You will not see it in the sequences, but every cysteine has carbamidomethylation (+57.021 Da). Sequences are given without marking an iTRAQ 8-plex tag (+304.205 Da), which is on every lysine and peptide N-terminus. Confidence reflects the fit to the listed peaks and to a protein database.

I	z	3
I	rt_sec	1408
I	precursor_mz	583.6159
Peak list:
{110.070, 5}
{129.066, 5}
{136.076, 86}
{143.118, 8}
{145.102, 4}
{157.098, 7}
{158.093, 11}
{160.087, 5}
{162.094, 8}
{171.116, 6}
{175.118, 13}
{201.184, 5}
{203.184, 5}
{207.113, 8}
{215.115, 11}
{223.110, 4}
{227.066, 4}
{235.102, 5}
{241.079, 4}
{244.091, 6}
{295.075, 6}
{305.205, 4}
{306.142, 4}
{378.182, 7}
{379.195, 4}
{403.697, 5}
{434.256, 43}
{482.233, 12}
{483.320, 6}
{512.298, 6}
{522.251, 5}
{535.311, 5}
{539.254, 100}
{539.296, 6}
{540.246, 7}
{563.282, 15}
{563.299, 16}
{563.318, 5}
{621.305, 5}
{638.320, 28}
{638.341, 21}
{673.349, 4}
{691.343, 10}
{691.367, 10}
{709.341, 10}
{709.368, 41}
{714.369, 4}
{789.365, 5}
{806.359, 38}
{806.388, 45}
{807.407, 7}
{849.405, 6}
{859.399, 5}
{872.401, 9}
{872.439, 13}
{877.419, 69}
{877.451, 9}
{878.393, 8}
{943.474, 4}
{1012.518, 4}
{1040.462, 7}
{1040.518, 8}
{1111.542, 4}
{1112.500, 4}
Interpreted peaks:
m/z 175.12: y1
m/z 482.23: y4
m/z 539.25: y5
m/z 638.32: y6
m/z 709.37: y7
m/z 872.44: y8
m/z 943.47: y9
m/z 434.26: b1
m/z 563.30: b2
m/z 691.37: b3
m/z 806.39: b4
m/z 877.42: b5
m/z 1111.54: b7
m/z 158.09: y1-NH3
m/z 215.12: y2-NH3
m/z 378.18: y3-NH3
m/z 621.31: y6-NH3
m/z 691.34: y7-H2O
m/z 1040.46: y10-H2O
m/z 673.35: b3-H2O
m/z 789.37: b4-NH3
m/z 859.40: b5-H2O
m/z 535.31: a2
m/z 157.10: int VG
m/z 244.09: int QD
m/z 136.08: Y immonium
Putative IDs:
  EEQDAYAVGSYGR (prob. 0.99)
Modifications: only the fixed ones
Calculated mass: 1747.8320 Da
Share of listed intensity explained: 67%
Bond coverage: 10 of 12
Protein: Acetyl-CoA acetyltransferase, mitochondrial (ACAT1, A0ABI7XE45)
Position in protein: 209-221
Precursor neutral mass: 1747.826 Da

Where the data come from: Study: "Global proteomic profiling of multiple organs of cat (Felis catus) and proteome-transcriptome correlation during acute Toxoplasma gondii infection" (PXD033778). The material is from Felis catus. Sample conditions: time: 7 days post-infection. The protease used was trypsin. Mass spectrometer used: TripleTOF 5600.